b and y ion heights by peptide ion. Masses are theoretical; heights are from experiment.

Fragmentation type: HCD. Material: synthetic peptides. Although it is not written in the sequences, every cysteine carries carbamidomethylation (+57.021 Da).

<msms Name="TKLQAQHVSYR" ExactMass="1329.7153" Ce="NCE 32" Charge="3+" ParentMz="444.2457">
<mz_values>175.119 230.150 331.174 338.182 343.234 395.204 404.227 425.214 430.722 471.293 494.752 524.283 551.294 661.342 670.388 789.400 807.447 860.437 988.496 1101.580</mz_values>
<intensity_values>370 340 450 110 110 110 60 959 260 30 230 999 959 799 90 330 40 929 100 30</intensity_values>
<label>"y1" "b2" "y5^2+" "y2" "b3" "y6^2+" "b7^2+" "y3" "y7^2+" "b4" "y8^2+" "y4" "y9^2+" "y5" "b6" "y6" "b7" "y7" "y8" "y9"</label>
</msms>

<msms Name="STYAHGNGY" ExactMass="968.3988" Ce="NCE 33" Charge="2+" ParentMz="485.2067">
<mz_values>182.081 189.087 239.103 353.146 547.226 560.246 617.268 618.263 781.326 788.332 882.374</mz_values>
<intensity_values>999 649 340 60 679 80 120 539 829 180 70</intensity_values>
<label>"y1" "b2" "y2" "y3" "y5" "b5" "b6" "y6" "y7" "b8" "y8"</label>
</msms>

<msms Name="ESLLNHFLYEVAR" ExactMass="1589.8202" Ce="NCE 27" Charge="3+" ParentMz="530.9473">
<mz_values>173.116 175.119 217.082 246.156 319.169 330.166 345.224 474.267 517.775 574.796 631.338 637.330 687.880 694.352 731.396 750.414 841.420 897.483 954.504 1034.542</mz_values>
<intensity_values>10 100 70 140 190 30 430 729 290 809 699 999 420 20 160 210 20 190 20 30</intensity_values>
<label>"y3^2+" "y1" "b2" "y2" "y5^2+" "b3" "y3" "y4" "y8^2+" "y9^2+" "y10^2+" "y5" "y11^2+" "b6" "y12^2+" "y6" "b7" "y7" "b8" "y8"</label>
</msms>

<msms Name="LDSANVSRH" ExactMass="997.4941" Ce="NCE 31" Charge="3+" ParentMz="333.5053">
<mz_values>156.077 229.118 249.643 306.664 312.178 316.150 342.183 385.699 399.210 443.212 498.278 612.321 683.358</mz_values>
<intensity_values>519 140 50 140 110 30 160 100 999 50 559 789 290</intensity_values>
<label>"y1" "b2" "y4^2+" "y5^2+" "y2" "b3" "y6^2+" "y7^2+" "y3" "y8^2+" "y4" "y5" "y6"</label>
</msms>

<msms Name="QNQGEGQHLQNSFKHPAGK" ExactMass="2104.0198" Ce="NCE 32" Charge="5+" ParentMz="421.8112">
<mz_values>147.113 186.616 204.134 243.109 255.145 275.171 291.164 319.193 372.224 392.727 428.189 436.243 455.246 509.283 516.939 557.294 613.836 637.378 682.365 774.905 784.446 985.521</mz_values>
<intensity_values>350 929 559 170 120 490 40 40 999 90 30 200 210 270 170 40 110 130 190 30 40 40</intensity_values>
<label>"y1" "y4^2+" "y2" "b2" "y5^2+" "y3" "y8^3+" "y6^2+" "y4" "y7^2+" "b4" "y8^2+" "y12^3+" "y5" "y14^3+" "y10^2+" "y11^2+" "y6" "y12^2+" "y14^2+" "y7" "y9"</label>
</msms>

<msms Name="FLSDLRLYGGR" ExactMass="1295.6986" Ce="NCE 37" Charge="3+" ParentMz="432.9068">
<mz_values>175.119 261.160 289.162 361.209 417.751 452.225 475.264 518.780 565.309 575.322</mz_values>
<intensity_values>70 20 60 30 999 120 30 210 200 130</intensity_values>
<label>"y1" "b2" "y3" "y6^2+" "y7^2+" "y4" "y8^2+" "y9^2+" "y5" "y10^2+"</label>
</msms>

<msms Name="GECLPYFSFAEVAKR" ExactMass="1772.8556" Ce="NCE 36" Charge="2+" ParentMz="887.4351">
<mz_values>175.119 187.071 303.214 347.102 374.251 460.186 473.319 527.788 602.362 657.846 673.399 820.468 907.500 1054.568 1217.631 1314.684 1427.768</mz_values>
<intensity_values>210 160 10 689 80 10 130 10 60 60 120 110 360 300 150 999 50</intensity_values>
<label>"y1" "b2" "y2" "b3" "y3" "b4" "y4" "y9^2+" "y5" "y11^2+" "y6" "y7" "y8" "y9" "y10" "y11" "y12"</label>
</msms>

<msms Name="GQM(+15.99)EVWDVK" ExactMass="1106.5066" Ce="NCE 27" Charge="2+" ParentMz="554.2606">
<mz_values>147.113 186.087 246.181 333.123 361.208 461.721 462.165 525.750 547.287 561.234 646.356 747.313 775.398 862.340 922.434 961.408</mz_values>
<intensity_values>370 999 869 200 340 310 90 70 639 130 310 30 420 30 849 30</intensity_values>
<label>"y1" "b2" "y2" "b3" "y3" "y7^2+" "b4" "y8^2+" "y4" "b5" "y5" "b6" "y6" "b7" "y7" "b8"</label>
</msms>

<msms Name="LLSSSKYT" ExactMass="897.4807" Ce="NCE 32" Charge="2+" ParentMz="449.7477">
<mz_values>120.066 227.175 283.129 314.207 411.224 498.256 585.288 672.320 779.430 785.404</mz_values>
<intensity_values>241 549 132 44 296 187 165 999 22 187</intensity_values>
<label>"y1" "b2" "y2" "b3" "y3" "y4" "y5" "y6" "b7" "y7"</label>
</msms>

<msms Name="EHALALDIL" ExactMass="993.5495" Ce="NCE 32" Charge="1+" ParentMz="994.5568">
<mz_values>267.109 338.146 451.230 522.267 635.351 750.378 863.462</mz_values>
<intensity_values>549 999 440 569 280 480 190</intensity_values>
<label>"b2" "b3" "b4" "b5" "b6" "b7" "b8"</label>
</msms>

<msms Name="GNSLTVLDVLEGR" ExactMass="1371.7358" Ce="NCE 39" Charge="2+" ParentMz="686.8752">
<mz_values>172.072 175.119 232.140 259.104 361.183 372.188 473.235 474.267 573.336 688.362 801.446 900.515 1001.563 1114.647 1201.679</mz_values>
<intensity_values>420 230 529 390 150 30 30 210 999 579 959 599 979 140 70</intensity_values>
<label>"b2" "y1" "y2" "b3" "y3" "b4" "b5" "y4" "y5" "y6" "y7" "y8" "y9" "y10" "y11"</label>
</msms>

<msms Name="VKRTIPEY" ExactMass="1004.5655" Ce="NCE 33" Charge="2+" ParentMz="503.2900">
<mz_values>182.081 299.705 311.124 348.232 384.272 408.177 412.753 453.756 485.319 598.404 695.456 778.409 824.499 906.504</mz_values>
<intensity_values>500 40 50 200 60 529 340 50 180 999 40 120 639 100</intensity_values>
<label>"y1" "b5^2+" "y2" "b6^2+" "b3" "y3" "b7^2+" "y7^2+" "b4" "b5" "b6" "y6" "b7" "y7"</label>
</msms>